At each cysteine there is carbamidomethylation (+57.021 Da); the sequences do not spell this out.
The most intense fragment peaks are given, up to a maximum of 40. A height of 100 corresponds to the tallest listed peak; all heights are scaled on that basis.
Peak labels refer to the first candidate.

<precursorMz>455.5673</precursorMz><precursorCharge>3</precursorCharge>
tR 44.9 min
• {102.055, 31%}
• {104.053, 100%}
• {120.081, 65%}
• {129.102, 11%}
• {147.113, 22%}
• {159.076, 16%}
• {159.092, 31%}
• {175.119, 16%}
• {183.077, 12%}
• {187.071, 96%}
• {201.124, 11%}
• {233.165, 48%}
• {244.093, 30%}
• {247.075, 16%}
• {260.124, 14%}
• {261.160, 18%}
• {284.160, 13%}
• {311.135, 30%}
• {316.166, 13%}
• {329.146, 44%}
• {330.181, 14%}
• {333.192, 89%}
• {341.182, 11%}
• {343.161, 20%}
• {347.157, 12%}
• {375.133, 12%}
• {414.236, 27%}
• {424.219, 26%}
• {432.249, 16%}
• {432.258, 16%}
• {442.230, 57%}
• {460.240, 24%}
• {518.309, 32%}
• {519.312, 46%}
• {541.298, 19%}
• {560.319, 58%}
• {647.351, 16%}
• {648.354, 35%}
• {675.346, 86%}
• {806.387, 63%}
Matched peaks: 104.053 is Imm-M, 333.192 is y2, 675.346 is y6, 806.387 is y7, 560.319 is y5, 442.230 is b5-H2O, 329.146 is b4-H2O, 159.092 is Imm-W, 244.093 is int DGA, 460.240 is b5, 147.113 is y1, 343.161 is int DGAV, 541.298 is b6-H2O, 159.076 is b2, 247.075 is int MD, 432.258 is y3, 260.124 is b3, 316.166 is y2-NH3, 347.157 is b4, 375.133 is int MDGA, 129.102 is y1-H2O, 201.124 is int SI
Ranking:
#1 TGTSIVMDGAVWK (prob. 0.99)
Modified residues: none; Chemical formula: C60H97N15O19S; Monoisotopic mass: 1363.6806 Da; Precursor mass error: -0.4 ppm; Bond coverage: 10 of 12; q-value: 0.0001; From protein: Elongation factor P (efp, Q55119); Location: 9-21; Taxon: Synechocystis sp.; Observed mass: 1363.680 Da; Order taken from the database: T1-G2, G9-A10

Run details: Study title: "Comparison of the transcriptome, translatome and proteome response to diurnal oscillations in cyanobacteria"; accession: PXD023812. This one is from Synechocystis sp. PCC 6803 substr. GT-I. Sample details: strain: PCC 6803 substrain GT-I; material: cells; medium: BG-11; setting: turbidostat photobioreactor, artificial day-night light regime, 7% CO2. Digestion: trypsin. Instrument and fragmentation method: Q Exactive HF, HCD.